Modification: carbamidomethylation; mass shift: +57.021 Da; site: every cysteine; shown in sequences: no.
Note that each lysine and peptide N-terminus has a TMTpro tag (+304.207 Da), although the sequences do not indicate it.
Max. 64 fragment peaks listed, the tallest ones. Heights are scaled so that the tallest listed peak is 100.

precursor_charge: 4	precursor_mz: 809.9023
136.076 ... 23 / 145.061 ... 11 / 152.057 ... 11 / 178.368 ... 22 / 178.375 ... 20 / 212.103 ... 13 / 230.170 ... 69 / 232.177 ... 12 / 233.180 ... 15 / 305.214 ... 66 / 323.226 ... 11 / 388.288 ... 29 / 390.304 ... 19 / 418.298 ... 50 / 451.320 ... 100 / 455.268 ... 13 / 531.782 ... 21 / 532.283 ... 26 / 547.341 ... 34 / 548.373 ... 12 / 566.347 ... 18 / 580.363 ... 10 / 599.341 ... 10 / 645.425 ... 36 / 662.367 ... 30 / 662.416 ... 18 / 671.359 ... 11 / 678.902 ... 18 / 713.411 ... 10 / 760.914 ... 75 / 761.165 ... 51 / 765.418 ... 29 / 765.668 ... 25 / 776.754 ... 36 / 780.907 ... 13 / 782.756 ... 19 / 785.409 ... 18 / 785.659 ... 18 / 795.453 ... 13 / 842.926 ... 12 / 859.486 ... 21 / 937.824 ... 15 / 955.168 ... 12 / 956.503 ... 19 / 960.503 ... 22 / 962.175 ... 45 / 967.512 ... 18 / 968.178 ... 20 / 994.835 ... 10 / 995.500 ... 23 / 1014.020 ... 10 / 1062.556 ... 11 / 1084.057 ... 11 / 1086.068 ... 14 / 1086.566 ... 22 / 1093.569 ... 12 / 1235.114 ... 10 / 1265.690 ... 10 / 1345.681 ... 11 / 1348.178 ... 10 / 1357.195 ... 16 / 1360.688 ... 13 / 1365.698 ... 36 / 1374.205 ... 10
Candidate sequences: {"IETQT[Phospho]QEEVRDS[Phospho]KENTEK": "50%", "IET[Phospho]QTQEEVRDS[Phospho]KENTEK": "40%"}
Explained peaks for the leading candidate: 451.320 y1 | 305.214 whole tag | 418.298 b1 | 547.341 b2 | 859.486 b5-H3PO4 | 390.304 a1 | 785.409 p-H3PO4++++ | 785.659 p-H3PO4++++ isotope | 678.902 y6++ | 795.453 y4 | 580.363 y2 | 713.411 y7-H3PO4++

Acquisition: Sample organism: Mus musculus. Sample details: material: pancreas tissue; extract: phosphopeptide enrichment (Fe-NTA). Peptides were generated by digestion with trypsin. These are HCD spectra acquired on Orbitrap Fusion Lumos.